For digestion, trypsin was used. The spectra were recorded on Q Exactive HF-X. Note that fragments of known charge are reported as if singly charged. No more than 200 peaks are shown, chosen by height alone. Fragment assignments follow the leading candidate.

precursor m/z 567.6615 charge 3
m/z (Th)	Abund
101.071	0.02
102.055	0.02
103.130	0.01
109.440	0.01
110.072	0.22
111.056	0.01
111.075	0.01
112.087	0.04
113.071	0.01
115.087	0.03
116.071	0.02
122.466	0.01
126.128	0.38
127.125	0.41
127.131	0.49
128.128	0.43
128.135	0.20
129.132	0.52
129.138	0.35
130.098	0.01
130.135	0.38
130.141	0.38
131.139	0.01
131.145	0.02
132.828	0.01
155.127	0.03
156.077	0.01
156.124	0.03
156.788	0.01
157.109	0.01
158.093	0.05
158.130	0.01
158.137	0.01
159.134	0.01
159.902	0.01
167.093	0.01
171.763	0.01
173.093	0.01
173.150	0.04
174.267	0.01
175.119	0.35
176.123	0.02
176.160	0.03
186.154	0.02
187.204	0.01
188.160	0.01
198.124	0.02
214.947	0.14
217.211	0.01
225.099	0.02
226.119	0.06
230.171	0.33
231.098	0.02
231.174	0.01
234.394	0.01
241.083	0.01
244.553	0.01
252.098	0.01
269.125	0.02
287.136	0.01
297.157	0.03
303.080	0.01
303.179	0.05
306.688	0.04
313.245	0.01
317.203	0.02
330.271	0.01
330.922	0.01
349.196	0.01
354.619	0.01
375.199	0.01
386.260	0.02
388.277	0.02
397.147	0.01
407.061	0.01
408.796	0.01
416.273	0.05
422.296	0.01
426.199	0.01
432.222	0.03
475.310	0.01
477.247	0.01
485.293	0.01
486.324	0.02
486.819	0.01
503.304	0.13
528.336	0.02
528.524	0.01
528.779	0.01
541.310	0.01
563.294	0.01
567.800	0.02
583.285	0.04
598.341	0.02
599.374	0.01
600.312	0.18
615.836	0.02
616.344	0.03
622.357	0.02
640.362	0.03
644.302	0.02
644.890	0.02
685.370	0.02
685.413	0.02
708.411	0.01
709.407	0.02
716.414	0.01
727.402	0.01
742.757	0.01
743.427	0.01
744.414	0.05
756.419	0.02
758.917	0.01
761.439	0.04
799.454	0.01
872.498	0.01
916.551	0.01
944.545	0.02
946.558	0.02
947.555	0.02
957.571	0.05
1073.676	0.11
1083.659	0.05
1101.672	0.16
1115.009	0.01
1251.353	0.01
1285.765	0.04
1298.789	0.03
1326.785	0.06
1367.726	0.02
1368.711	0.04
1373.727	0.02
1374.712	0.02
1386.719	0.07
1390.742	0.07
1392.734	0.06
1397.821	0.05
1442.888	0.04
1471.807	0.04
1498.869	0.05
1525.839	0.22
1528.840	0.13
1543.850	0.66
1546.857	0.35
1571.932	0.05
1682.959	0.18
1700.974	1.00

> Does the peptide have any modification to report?
Yes, modified as follows: a TMT 6/10/11-plex tag on K3 and a TMT 6/10/11-plex tag on K5.

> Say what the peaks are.
175.119 (y1), 375.199 (y3), 600.312 (y5), 957.571 (y6), 1442.888 (y8), 1571.932 (y9), 744.414 (b4), 1101.672 (b5), 1326.785 (b7), 1397.821 (b8), 157.109 (y1-H2O), 158.093 (y1-NH3), 287.136 (y2-NH3), 583.285 (y5-NH3), 241.083 (b2-H2O), 598.341 (b3-H2O), 1083.659 (b5-H2O), 102.055 (a1), 231.098 (a2), 716.414 (a4), 1073.676 (a5), 1298.789 (a7), 1700.974 (prec), 101.071 (Q immonium), 112.087 (R-NH3 immonium), 230.171 (intact tag), 126.128 (reporter), 127.125 (reporter), 127.131 (reporter), 128.128 (reporter), 128.135 (reporter), 129.132 (reporter), 129.138 (reporter), 130.135 (reporter), 130.141 (reporter), 131.139 (reporter), 131.145 (reporter), 176.123 (y1 isotope), 231.174 (intact tag isotope)

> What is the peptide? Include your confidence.
1. EEK[TMT6plex]QK[TMT6plex]PQAER	secure, 99%